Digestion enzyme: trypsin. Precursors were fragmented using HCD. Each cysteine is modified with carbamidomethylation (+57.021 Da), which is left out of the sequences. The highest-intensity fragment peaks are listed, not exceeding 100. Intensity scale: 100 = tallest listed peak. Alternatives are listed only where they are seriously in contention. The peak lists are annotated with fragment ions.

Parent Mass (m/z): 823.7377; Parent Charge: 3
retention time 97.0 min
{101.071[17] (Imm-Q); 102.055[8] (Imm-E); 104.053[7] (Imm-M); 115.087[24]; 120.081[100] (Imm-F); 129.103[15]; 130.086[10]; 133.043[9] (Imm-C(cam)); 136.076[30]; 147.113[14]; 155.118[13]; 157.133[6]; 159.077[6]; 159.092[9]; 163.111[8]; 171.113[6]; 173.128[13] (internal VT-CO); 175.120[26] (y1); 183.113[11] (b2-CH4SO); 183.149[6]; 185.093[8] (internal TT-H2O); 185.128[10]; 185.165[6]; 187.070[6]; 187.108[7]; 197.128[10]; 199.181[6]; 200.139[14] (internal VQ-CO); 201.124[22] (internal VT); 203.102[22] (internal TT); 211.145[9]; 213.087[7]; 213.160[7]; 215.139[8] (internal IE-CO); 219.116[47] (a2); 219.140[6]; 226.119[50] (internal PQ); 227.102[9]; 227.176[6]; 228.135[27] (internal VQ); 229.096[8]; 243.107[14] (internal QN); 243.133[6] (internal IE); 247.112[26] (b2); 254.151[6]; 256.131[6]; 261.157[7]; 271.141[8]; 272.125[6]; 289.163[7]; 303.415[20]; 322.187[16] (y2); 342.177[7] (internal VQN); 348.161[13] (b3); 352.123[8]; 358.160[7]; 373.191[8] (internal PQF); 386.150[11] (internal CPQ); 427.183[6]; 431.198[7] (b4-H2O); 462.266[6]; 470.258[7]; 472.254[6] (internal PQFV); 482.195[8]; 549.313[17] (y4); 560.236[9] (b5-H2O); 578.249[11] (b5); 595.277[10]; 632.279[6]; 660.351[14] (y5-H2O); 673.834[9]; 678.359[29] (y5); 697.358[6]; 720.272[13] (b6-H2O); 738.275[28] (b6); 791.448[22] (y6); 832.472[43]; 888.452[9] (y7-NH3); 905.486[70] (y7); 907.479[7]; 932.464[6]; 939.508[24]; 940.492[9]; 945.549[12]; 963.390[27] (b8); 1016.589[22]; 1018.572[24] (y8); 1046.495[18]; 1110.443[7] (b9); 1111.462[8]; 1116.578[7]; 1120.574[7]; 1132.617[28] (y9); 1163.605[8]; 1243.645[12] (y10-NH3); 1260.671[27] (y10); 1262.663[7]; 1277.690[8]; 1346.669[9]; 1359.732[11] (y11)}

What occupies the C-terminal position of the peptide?
That is arginine (R).

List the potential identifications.
1. M(ox)VTTECPQFVQNINIENLFR (99%)

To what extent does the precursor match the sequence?
The calculated value is m/z 823.7349, and the resulting error is +3.4 ppm.

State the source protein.
Protein S100-A8 (S100a8, P27005, Mus musculus), residues 37 to 56.